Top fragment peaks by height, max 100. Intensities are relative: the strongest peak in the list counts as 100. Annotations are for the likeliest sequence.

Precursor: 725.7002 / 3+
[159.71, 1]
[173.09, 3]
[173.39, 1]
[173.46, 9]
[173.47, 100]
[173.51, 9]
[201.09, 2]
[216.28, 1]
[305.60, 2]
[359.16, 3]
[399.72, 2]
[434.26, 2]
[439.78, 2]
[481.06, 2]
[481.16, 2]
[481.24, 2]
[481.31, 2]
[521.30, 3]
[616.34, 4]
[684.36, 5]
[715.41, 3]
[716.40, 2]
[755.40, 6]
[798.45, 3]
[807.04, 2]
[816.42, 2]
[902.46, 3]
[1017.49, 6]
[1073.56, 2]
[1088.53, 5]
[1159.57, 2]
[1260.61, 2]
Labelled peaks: 434.26 = y4, 521.30 = y5 +S, 684.36 = y6 +Y, 755.40 = y7 +A, 902.46 = y8 +F, 1017.49 = y9 +D, 1088.53 = y10 +A, 1159.57 = y11 +A, 1260.61 = y12 +T, 201.09 = b2 +AE, 816.42 = b7, 173.09 = a2, 359.16 = int TAAD, 616.34 = int PLYEL, 715.41 = int PLYELV
Proposed peptide: AEPLYELVTAADFAYSSTVK - firm
Modified residues: none; Elemental formula: C100H151N21O33; Precursor mass error: +0.2 ppm; Matched intensity: 27%; Backbone bonds with an ion: 11 of 19; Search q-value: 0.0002; Neutral mass: 2174.079 Da

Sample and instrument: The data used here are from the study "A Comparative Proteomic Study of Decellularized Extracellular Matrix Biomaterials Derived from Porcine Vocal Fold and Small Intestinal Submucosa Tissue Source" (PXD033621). Biological source: Sus scrofa. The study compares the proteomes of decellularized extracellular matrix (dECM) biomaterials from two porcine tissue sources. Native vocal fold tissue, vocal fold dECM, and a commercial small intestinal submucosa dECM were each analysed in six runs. Sample details: material: small intestinal submucosa; treatment: decellularized (commercial). Enzymatic digestion was performed using trypsin. Tandem mass spectra were obtained on Orbitrap Fusion.